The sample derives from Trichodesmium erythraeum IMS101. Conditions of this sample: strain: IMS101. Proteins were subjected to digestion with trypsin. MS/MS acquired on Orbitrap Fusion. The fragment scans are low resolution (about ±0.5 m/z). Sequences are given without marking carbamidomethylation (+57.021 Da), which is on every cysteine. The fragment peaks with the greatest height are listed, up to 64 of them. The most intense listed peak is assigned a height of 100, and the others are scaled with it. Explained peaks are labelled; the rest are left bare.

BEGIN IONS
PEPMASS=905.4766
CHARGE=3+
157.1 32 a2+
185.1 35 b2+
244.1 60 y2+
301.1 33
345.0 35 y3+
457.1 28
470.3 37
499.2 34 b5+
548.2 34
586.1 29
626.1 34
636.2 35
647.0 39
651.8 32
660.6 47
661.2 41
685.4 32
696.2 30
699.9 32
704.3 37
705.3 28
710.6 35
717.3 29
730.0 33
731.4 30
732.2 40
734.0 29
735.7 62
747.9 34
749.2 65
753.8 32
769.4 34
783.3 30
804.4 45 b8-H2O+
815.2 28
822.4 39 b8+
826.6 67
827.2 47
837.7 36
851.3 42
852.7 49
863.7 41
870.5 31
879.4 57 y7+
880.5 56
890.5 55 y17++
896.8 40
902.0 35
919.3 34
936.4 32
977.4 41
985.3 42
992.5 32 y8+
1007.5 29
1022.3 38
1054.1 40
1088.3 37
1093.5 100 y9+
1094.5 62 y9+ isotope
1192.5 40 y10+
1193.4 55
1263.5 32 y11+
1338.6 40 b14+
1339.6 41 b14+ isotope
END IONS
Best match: ALVQSVHSLSDGSGLAVTIAHYYTPK - almost certain, 99%
Monoisotopic mass: 2713.4075 Da | Share of listed intensity explained: 29% | Protein match: Carboxyl-terminal-processing protease (Tery_2406, Q112F0) | Residues the ladder does not order: A1-L2, V3-S5, V6-S8, S10-G14, A20-Y23, P25-K26